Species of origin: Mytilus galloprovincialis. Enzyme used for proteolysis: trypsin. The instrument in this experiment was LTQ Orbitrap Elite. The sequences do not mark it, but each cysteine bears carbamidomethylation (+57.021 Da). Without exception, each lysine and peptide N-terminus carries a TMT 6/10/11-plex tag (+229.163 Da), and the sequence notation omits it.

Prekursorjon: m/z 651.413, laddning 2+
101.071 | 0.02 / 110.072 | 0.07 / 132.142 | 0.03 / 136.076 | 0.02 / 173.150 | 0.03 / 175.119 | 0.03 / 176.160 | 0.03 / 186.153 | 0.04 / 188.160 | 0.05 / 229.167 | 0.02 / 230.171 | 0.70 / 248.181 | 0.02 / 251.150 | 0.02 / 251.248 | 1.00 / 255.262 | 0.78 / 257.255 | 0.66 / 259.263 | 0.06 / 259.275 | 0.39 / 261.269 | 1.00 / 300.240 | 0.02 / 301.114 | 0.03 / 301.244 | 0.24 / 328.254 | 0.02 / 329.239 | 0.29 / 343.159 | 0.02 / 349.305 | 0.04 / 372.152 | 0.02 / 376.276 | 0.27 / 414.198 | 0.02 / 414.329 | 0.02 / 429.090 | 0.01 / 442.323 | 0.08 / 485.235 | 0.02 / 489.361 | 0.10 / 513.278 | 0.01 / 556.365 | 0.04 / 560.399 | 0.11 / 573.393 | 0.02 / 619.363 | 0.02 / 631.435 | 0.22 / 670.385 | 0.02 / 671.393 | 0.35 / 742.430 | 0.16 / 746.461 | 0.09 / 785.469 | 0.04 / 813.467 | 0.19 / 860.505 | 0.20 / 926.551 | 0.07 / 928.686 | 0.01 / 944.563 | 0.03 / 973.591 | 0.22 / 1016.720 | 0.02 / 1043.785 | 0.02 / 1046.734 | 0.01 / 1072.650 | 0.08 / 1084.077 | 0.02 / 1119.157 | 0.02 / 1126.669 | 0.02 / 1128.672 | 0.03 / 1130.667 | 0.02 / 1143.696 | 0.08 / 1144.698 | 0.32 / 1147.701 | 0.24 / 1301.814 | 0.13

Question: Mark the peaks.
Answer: whole tag (230.171), internal-NDA (301.114), a1 (301.244), b1 (329.239), internal-IND (343.159), internal-NDAA (372.152), y1 (376.276), internal-INDA (414.198), a2 (414.329), b2 (442.323), y2 (489.361), b3 (556.365), y3 (560.399), y4 (631.435), b4 (671.393), b5 (742.430), y5 (746.461), a6 (785.469), b6 (813.467), y6 (860.505), b7 (926.551), y7 (973.591), parent (1301.814)

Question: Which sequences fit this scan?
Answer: VINDAALK
ID confidence: 0.99
Lower-ranked matches: none in contention

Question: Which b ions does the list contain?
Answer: b1, b2, b3, b4, b5, b6 and b7.

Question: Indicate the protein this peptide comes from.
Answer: Malate dehydrogenase, cytoplasmic (MGAL_10B021662, A0A8B6C578), residues 242 to 249.